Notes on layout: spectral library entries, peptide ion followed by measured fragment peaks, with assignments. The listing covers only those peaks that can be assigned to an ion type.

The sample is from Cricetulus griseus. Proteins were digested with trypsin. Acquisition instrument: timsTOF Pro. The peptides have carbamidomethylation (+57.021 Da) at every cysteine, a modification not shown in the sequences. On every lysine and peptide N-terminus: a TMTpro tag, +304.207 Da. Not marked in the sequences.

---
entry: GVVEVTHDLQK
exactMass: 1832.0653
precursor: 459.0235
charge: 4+
mz_array: [689.41, 560.37, 461.30, 451.32, 433.31, 362.24, 334.24, 305.21, 110.07]
intensity_array: [4, 4, 21, 6, 19, 35, 4, 6, 100]
ann: ["b4+", "b3+", "b2+", "y1+", "a2+", "b1+", "a1+", "tag ion", "immonium H"]
Estimated probability: 0.99